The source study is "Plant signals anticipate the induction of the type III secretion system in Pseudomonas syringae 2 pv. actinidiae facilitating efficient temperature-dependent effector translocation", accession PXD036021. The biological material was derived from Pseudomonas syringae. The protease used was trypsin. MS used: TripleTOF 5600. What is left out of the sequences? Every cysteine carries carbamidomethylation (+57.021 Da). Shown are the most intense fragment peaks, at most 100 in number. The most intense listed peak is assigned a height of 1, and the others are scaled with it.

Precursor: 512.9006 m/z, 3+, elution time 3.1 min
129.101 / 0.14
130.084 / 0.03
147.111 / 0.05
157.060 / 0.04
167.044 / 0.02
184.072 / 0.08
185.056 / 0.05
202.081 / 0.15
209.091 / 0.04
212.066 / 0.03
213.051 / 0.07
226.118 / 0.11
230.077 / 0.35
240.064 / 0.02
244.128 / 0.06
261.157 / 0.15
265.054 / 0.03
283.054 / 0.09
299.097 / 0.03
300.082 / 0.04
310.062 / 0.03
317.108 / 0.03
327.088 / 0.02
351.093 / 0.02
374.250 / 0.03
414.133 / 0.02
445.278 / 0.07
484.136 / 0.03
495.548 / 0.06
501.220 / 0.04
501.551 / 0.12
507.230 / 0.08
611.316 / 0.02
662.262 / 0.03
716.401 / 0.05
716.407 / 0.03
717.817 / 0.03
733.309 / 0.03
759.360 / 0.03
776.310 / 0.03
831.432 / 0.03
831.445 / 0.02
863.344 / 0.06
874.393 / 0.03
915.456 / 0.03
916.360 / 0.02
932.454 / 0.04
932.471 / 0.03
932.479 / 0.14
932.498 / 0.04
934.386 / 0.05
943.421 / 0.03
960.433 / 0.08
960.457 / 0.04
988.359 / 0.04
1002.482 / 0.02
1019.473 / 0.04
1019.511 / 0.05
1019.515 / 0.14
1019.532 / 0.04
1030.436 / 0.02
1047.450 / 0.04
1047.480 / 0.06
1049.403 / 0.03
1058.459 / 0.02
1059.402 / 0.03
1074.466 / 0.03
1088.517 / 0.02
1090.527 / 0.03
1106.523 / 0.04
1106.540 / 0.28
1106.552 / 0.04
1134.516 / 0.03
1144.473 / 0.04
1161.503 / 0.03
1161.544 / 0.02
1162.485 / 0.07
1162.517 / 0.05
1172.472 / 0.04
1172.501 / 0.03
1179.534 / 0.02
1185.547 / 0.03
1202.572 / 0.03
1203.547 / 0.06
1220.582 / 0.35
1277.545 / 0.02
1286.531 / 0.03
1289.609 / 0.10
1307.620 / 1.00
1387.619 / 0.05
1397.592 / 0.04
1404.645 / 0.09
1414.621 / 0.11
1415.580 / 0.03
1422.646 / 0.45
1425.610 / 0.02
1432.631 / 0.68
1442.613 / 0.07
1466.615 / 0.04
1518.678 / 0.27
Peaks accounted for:
| m/z | ion |
|---|---|
| 147.111 | y1 |
| 261.157 | y2 |
| 445.278 | y4 |
| 716.407 | y6 |
| 831.432 | y7 |
| 932.479 | y8 |
| 1019.511 | y9 |
| 1106.540 | y10 |
| 1220.582 | y11 |
| 1307.620 | y12 |
| 1422.646 | y13 |
| 230.077 | b2 |
| 317.108 | b3 |
| 129.101 | y1-H2O |
| 244.128 | y2-NH3 |
| 915.456 | y8-NH3 |
| 1002.482 | y9-NH3 |
| 1202.572 | y11-H2O |
| 1289.609 | y12-H2O |
| 1404.645 | y13-H2O |
| 212.066 | b2-H2O |
| 213.051 | b2-NH3 |
| 299.097 | b3-H2O |
| 300.082 | b3-NH3 |
| 202.081 | a2 |
| 507.230 | parent-NH3^3+ |
Assignment: NDSNSSTDRDALNK 0.99
PTMs: none | Chemical formula: C58H97N21O28 | Monoisotopic mass: 1535.6812 Da | Precursor error: -0.8 ppm | Intensity explained: 49% | Stretches of unproven order: R9-D10, A11-L12